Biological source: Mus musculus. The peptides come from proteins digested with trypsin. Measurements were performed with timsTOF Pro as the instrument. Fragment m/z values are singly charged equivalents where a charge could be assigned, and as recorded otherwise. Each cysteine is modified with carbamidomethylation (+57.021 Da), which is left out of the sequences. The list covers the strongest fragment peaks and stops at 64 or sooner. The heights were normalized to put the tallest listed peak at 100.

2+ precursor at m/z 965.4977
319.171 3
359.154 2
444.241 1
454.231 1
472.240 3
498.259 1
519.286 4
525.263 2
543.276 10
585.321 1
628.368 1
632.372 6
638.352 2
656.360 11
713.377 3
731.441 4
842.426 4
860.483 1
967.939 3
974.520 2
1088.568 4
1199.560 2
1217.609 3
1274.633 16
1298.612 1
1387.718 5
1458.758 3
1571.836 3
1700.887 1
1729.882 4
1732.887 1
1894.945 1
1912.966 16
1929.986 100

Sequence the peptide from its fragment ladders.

The precursor, m/z 965.4977 with charge state 2+, has neutral mass 1928.981 Da.

y ions read from the C-terminal end; the starting point is water plus a proton (19.018):
y(n) 319.171: +300.153 = an open gap
y(n) 519.286: +200.115 = possibly L/I + S, or T + V
y(n) 632.372: +113.086 = L/I
y(n) 731.441: +99.069 = V
y(n) 860.483: +129.042 = E
y(n) 974.520: +114.037 = N
y(n) 1088.568: +114.048 = N
y(n) 1217.609: +129.041 = E
y(n) 1274.633: +57.024 = G
y(n) 1387.718: +113.085 = L/I
y(n) 1458.758: +71.040 = A
y(n) 1571.836: +113.078 = L/I
y(n) 1700.887: +129.051 = E
Step from the last y ion to MH+: 229.10 = possibly Q + T

Reading the b ions from the N-terminus, with a proton (1.007) as the start:
b(n) 359.154: +358.147 = an open gap
b(n) 472.240: +113.086 = L/I
b(n) 543.276: +71.036 = A
b(n) 656.360: +113.084 = L/I
b(n) 713.377: +57.017 = G
b(n) 842.426: +129.049 = E
b(n) 1199.560: +357.134 = an open gap
b(n) 1298.612: +99.052 = V

Together the steps give <gap 229.10>ELALGENNEVL<gap 200.115><gap 300.153>, with each open stretch written as its mass. L = Leu or Ile.

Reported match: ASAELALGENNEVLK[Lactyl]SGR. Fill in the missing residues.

The gap of 229.10 is ASA, calculated 229.106.
The gap of 200.115 is K[Lactyl], calculated 200.116.
The gap of 300.153 is SGR, calculated 300.155.
Whole peptide: calculated 1928.980 Da, measured 1928.981.

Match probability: 90%
Peaks accounted for: 319.171 -> y3, 359.154 -> b4, 454.231 -> b5-H2O, 472.240 -> b5, 519.286 -> y4, 525.263 -> b6-H2O, 543.276 -> b6, 628.368 -> a7, 632.372 -> y5, 638.352 -> b7-H2O, 656.360 -> b7, 713.377 -> b8, 731.441 -> y6, 842.426 -> b9, 860.483 -> y7, 974.520 -> y8, 1088.568 -> y9, 1199.560 -> b12, 1217.609 -> y10, 1274.633 -> y11, 1298.612 -> b13, 1387.718 -> y12, 1458.758 -> y13, 1571.836 -> y14, 1700.887 -> y15, 1929.986 -> prec